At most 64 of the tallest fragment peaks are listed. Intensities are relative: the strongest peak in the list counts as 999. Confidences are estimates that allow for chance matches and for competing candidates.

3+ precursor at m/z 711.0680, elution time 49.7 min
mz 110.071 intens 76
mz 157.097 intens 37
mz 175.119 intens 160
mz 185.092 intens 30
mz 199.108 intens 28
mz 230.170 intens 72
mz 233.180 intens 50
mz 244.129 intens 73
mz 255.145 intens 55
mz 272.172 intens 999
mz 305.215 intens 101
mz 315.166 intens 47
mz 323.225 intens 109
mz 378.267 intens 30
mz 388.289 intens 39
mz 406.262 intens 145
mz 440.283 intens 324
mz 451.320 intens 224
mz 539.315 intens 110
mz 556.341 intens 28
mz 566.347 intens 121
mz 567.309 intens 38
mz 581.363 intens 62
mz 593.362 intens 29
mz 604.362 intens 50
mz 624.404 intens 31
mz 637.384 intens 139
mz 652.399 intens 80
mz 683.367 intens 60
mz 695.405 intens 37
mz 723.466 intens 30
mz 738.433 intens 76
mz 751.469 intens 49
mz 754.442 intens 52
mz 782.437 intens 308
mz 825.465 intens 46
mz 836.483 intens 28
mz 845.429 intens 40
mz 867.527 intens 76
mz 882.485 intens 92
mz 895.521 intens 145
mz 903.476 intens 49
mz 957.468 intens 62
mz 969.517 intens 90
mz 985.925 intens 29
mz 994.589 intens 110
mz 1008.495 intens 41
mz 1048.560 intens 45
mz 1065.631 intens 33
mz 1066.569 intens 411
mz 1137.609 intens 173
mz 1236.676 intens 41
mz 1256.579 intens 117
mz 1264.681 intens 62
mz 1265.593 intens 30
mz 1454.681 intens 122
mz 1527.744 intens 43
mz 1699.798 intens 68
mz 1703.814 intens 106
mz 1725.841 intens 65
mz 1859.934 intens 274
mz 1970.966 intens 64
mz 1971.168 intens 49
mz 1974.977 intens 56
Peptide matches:
  (tmtpro)-SGVAYIVAPSGSTADK(tmtpro)	99%
Modifications: a TMTpro tag on the N-terminus and a TMTpro tag on K16 | Mass error: +0.2 ppm | Explained intensity: 35% | Species: Rattus norvegicus | Order not shown by the fragments: S1-Y5
Fragment matches:
- y1, 451.320
- y2, 566.347
- y3, 637.384
- y4, 738.433
- y5, 825.465
- y6, 882.485
- y7, 969.517
- y8, 1066.569
- y9, 1137.609
- y10, 1236.676
- b5, 782.437
- b6, 895.521
- b7, 994.589
- b8, 1065.631
- y8-H2O, 1048.560
- a5, 754.442
- a6, 867.527
- whole tag, 305.215

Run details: Sample: Rattus norvegicus. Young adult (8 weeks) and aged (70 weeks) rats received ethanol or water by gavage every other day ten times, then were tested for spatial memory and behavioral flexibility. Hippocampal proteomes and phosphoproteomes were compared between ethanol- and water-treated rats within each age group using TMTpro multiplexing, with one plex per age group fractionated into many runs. Experimental condition: material: hippocampus; time: aged (70 weeks old at start); tmt mix: ethanol gavage and water gavage rats; fraction: 8. The peptides result from digestion with trypsin. Mass spectrometer: Q Exactive HF.